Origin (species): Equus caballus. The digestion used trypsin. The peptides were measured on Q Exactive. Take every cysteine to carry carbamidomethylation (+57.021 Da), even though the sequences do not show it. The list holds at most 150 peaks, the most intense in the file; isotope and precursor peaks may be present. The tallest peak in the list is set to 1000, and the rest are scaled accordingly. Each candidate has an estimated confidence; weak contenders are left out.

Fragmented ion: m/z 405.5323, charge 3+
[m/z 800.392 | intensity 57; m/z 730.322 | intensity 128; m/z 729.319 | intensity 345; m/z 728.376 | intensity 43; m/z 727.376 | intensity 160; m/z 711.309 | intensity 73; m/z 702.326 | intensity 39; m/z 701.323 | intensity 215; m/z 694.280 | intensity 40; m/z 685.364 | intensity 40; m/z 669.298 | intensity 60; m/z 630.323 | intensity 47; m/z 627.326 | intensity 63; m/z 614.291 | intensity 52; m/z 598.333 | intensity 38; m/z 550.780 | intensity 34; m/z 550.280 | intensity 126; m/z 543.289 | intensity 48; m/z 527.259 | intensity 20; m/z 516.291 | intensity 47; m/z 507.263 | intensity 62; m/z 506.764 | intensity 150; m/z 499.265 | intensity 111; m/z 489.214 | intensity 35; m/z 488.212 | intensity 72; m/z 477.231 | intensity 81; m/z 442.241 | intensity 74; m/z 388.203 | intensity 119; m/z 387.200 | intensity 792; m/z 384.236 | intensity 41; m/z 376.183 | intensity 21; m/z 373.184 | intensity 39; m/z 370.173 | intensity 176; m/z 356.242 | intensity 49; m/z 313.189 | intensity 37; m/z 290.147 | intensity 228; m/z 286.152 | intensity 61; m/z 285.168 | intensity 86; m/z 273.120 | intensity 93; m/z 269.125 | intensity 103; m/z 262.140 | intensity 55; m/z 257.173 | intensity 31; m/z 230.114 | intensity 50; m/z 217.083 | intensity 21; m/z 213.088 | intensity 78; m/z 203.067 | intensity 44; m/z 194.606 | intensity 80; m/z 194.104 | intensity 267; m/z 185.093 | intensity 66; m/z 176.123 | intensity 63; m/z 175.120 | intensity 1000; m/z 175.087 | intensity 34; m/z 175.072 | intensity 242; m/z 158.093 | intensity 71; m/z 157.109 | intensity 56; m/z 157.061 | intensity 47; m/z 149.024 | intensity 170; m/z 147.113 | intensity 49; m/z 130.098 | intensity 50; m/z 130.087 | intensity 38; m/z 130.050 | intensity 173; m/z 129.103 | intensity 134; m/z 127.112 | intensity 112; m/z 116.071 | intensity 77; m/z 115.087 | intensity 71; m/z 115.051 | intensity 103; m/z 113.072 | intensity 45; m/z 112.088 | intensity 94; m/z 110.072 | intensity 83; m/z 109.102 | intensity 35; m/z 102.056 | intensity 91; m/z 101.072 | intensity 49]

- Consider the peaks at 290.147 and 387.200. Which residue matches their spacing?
  Measured gap 97.053 versus residue mass 97.053: a match to proline (P).

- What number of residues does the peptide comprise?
  The peptide is 11 residues long.

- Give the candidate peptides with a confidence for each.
  NNERASGVPDR [90%]

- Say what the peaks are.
  y1 = 175.120, y3 = 387.200, y3^2 = 194.104, y2 = 290.147, y3-NH3 = 370.173, y3 13C = 388.203, imm. R-NH3 = 112.088, y2-NH3 = 273.120, imm. E = 102.056, y3^2 13C = 194.606, internal PD = 213.088, y1-NH3 = 158.093, internal PD-CO = 185.093, y1 13C = 176.123, internal ER = 286.152, y1-H2O = 157.109, y5 = 543.289, y6 = 630.323

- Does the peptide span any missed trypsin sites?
  1, located after R4.

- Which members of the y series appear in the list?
  y1, y2, y3, y5 and y6.

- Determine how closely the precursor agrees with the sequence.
  Theoretical m/z 405.5339; mass error -4.0 ppm.